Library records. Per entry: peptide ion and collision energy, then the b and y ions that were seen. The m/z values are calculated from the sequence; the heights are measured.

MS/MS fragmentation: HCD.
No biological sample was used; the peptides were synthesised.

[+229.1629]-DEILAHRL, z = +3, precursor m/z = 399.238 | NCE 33
213.135 ... 9 <y3++>
248.653 ... 7 <y4++>
288.203 ... 6 <y2+>
305.195 ... 3 <y5++>
345.197 ... 15 <b1+>
425.262 ... 27 <y3+>
426.259 ... 5 <y7++>
474.240 ... 100 <b2+>
496.299 ... 75 <y4+>
587.324 ... 53 <b3+>
609.383 ... 25 <y5+>
700.408 ... 8 <b4+>
771.445 ... 1 <b5+>

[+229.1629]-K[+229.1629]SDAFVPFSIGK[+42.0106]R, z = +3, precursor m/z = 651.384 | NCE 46
175.119 ... 20 <y1+>
294.218 ... 2 <b1++>
337.734 ... 1 <b2++>
345.224 ... 2 <y2+>
395.247 ... 100 <b3++>
402.246 ... 6 <y3+>
430.766 ... 22 <b4++>
504.300 ... 15 <b5++>
515.330 ... 4 <y4+>
553.834 ... 5 <b6++>
587.428 ... 3 <b1+>
602.362 ... 12 <y5+>
749.430 ... 7 <y6+>
789.487 ... 13 <b3+>
846.483 ... 15 <y7+>
860.524 ... 5 <b4+>
1007.593 ... 4 <b5+>
1163.657 ... 1 <y10+>

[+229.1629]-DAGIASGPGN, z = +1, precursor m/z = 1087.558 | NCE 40
190.082 ... 2 <y2+>
287.135 ... 15 <y3+>
344.156 ... 6 <y4+>
345.197 ... 49 <b1+>
416.234 ... 27 <b2+>
431.188 ... 1 <y5+>
473.256 ... 100 <b3+>
586.340 ... 53 <b4+>
657.377 ... 30 <b5+>
744.409 ... 12 <b6+>
801.430 ... 6 <b7+>